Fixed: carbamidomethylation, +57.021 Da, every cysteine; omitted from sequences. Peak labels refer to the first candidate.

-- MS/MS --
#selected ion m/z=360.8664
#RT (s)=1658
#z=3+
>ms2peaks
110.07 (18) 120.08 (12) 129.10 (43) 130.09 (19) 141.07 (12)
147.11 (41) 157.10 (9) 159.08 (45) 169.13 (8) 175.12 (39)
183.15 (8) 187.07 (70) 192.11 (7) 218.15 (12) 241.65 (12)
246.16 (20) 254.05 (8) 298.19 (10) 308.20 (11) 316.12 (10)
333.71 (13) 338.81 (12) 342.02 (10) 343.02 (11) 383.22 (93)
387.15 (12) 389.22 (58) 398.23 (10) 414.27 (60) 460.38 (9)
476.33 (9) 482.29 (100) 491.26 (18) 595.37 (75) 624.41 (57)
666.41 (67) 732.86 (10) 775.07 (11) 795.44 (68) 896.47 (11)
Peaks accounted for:
175.12  y1
246.16  y2
383.22  y3
192.11  y3++
482.29  y4
241.65  y4++
595.37  y5
298.19  y5++
666.41  y6
333.71  y6++
795.44  y7
398.23  y7++
157.10  b1
389.22  y7-H2O++
129.10  a1
110.07  H immonium
Shortlist:
  [Carbamyl]-LEEALVHAR [almost certain]
Modified residues: carbamylation on the N-terminus
Backbone bonds with an ion: 8 of 8
Protein's organism: Homo sapiens
Precursor neutral mass: 1079.577 Da
Residues whose order the peaks leave open: none

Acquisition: The analysed material came from Homo sapiens. Fragmented by HCD.